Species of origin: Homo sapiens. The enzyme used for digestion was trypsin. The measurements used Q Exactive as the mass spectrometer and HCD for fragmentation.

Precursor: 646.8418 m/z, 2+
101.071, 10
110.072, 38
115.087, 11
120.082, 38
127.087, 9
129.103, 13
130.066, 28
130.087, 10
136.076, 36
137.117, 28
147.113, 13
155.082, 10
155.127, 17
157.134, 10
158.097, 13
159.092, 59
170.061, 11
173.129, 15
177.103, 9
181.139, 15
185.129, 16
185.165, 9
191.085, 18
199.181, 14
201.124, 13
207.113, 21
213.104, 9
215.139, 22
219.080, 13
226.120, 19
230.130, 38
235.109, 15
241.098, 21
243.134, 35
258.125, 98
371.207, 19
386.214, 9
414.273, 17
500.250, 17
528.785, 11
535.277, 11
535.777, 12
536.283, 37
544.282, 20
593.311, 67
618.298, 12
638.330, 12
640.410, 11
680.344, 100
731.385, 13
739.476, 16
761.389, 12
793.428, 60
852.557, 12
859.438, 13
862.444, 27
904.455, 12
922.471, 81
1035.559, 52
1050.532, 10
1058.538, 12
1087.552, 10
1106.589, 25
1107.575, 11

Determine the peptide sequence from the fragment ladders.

Precursor neutral mass is 1291.669 Da (m/z 646.8418, charge state 2+).

The y-ion series, read from the C-terminus, with a start of 19.018 (water plus a proton):
y1 181.139: +162.121 = R(+6.02)
y(n) 536.283: +355.144 = an open gap
y(n) 593.311: +57.028 = G
y(n) 680.344: +87.033 = S
y(n) 793.428: +113.084 = L/I
y(n) 922.471: +129.043 = E
y(n) 1035.559: +113.088 = L/I
y(n) 1106.589: +71.030 = A
From the last y ion to the whole peptide (MH+): 186.09 = W

b series, N-terminal end first, starting from the mass of a proton (1.007):
b2 258.125: +257.118 = a gap (could be A + W, or E + K, or E + Q, in either order)
b3 371.207: +113.082 = L/I
b4 500.250: +129.043 = E

Partial sequence: WALELSG[355.144]R[Label:13C(6)]. L is written for L/I.

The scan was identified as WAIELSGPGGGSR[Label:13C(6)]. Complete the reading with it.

355.144 = PGGGS (calculated 355.149)
Whole peptide: calculated 1291.662 Da, measured 1291.669.

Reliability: confident, 99%
Fragment assignments:
internal-GP-CO	127.087
internal-GP	155.082
internal-AI-CO	157.134
Imm-W	159.092
internal-LS-CO	173.129
y1	181.139
internal-AI	185.129
internal-LS	201.124
internal-IE-CO	215.139
a2	230.130
internal-IE	243.134
b2	258.125
b3	371.207
b4	500.250
y6	536.283
y7	593.311
precursor-NH3++	638.330
y8	680.344
y9	793.428
y10-H2O	904.455
y10	922.471
y11	1035.559
y12	1106.589